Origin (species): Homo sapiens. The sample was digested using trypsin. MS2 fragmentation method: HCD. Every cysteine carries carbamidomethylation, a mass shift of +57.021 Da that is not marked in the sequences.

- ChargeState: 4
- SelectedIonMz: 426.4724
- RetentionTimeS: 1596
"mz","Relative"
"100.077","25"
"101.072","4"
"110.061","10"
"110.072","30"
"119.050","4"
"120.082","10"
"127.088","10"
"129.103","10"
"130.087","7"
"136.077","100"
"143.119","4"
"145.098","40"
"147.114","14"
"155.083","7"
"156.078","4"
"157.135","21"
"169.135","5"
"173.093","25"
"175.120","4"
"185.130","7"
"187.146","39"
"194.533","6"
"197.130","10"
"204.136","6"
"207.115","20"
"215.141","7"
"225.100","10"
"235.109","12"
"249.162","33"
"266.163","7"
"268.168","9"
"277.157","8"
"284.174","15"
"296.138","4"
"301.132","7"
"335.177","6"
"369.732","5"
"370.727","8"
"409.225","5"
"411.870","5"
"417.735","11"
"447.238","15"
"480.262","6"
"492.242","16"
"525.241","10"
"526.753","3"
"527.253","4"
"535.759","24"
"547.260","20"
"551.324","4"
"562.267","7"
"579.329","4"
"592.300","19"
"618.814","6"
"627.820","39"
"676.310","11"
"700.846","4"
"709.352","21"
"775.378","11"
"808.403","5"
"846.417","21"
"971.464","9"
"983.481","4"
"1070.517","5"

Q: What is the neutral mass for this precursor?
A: Mass (neutral) 1701.860 Da, computed as (m/z − 1.00728) × 4.

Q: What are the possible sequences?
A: {"ATLYALSHAVNN[Deamidated]YHK": "high, 98%"}

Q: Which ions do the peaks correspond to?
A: immonium H at 110.07; y1-H2O at 129.10; y1-NH3 at 130.09; immonium Y at 136.08; a2 at 145.10; y1 at 147.11; b2-H2O at 155.08; int(AL-CO) at 157.14; b2 at 173.09; int(AL) at 185.13; int(TL-CO) at 187.15; int(TL-H2O) at 197.13; int(YA-CO) at 207.12; int(TL) at 215.14; int(SH) at 225.10; int(YA) at 235.11; int(LY-CO) at 249.16; y2-H2O at 266.16; b3-H2O at 268.17; int(LY) at 277.16; y2 at 284.17; int(SHA) at 296.14; int(YH) at 301.13; int(ALSH) at 409.23; y3 at 447.24; y8²⁺ at 492.24; y9-H2O²⁺ at 526.75; y9-H2O²⁺+i at 527.25; y9²⁺ at 535.76; y4 at 562.27; y10²⁺ at 592.30; y11-H2O²⁺ at 618.81; y11²⁺ at 627.82; y5 at 676.31; y12-NH3²⁺ at 700.85; y12²⁺ at 709.35; y6 at 775.38; y7 at 846.42; y8 at 983.48; y9 at 1070.52

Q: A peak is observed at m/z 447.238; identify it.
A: m/z 447.238 corresponds to y3, i.e. the last 3 residues (YHK), charge 1+.

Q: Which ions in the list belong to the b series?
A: b2.

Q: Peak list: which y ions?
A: y1, y2, y3, y4, y5, y6, y7, y8, y9, y10, y11 and y12.

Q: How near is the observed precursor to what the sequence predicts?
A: Taking 426.4691 as the calculated m/z, the error equals +7.6 ppm.